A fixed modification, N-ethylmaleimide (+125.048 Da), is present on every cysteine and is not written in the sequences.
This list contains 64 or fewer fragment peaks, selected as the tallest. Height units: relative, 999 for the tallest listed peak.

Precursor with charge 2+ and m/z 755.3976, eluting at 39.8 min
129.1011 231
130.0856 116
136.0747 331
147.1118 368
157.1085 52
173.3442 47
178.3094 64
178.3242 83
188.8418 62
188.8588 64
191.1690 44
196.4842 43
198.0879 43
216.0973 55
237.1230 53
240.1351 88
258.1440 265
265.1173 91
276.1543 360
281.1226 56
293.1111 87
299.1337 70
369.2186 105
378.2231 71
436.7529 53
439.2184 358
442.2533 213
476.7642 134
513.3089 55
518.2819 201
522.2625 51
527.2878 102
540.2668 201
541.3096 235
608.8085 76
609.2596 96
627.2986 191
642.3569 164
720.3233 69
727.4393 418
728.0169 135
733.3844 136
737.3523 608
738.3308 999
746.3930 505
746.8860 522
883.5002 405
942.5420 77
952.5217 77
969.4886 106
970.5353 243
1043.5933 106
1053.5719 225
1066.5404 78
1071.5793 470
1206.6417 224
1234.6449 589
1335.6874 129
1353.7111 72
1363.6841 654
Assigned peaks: 147.1118 is y1+, 276.1543 is y2+, 439.2184 is y3+, 540.2668 is y4+, 627.2986 is y5+, 969.4886 is y8+, 541.3096 is b5+, 642.3569 is b6+, 378.2231 is b7++, 883.5002 is b8+, 442.2533 is b8++, 970.5353 is b9+, 1071.5793 is b10+, 1234.6449 is b11+, 1363.6841 is b12+, 129.1011 is y1-H2O+, 130.0856 is y1-NH3+, 258.1440 is y2-H2O+, 737.3523 is y6-H2O+, 738.3308 is y6-NH3+, 1335.6874 is y12-H2O+, 369.2186 is b7-H2O++, 952.5217 is b9-H2O+, 476.7642 is b9-H2O++, 1053.5719 is b10-H2O+, 527.2878 is b10-H2O++, 942.5420 is a9+, 1206.6417 is a11+, 746.3930 is precursor-H2O++, 746.8860 is precursor-NH3++, 198.0879 is int QS-H2O, 216.0973 is int QS, 237.1230 is int TY-CO, 265.1173 is int TY, 293.1111 is int YE, 136.0747 is imm Y
Interpretation: RAALETLQSTYEK
Est. probability: 0.99
Share of listed intensity explained: 81%
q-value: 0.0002
Precursor neutral mass: 1508.781 Da
Order not fixed by the main ion series: R1-E5

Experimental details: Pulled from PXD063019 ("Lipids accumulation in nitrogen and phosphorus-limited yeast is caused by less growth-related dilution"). The study's record names Yarrowia lipolytica and Rhodotorula toruloides. Experimental condition: strain: IFO0880; material: cells; method: label-free data-dependent acquisition, Orbitrap Fusion Lumos. The proteins were cleaved with trypsin. The data were collected using HCD fragmentation.